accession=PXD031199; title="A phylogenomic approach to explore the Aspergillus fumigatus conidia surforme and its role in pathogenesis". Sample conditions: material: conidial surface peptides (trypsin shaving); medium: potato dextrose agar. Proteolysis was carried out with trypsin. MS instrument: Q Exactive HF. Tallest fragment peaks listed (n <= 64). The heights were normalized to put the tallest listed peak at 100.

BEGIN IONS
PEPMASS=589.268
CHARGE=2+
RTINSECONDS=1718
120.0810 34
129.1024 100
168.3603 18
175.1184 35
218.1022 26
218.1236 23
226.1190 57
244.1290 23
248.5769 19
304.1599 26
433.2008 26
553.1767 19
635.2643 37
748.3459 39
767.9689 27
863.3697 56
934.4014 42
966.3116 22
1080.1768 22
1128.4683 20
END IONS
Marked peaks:
175.1184 → y1 +R
304.1599 → y2 +E
433.2008 → y3 +E
635.2643 → y5 +SD
748.3459 → y6 +L
863.3697 → y7 +D
934.4014 → y8 +A
244.1290 → b3 +GSV
226.1190 → b3-H2O
Best match: GSVADLSDEER, 0.99
Matched intensity: 51%; Bonds covered: 7 of 10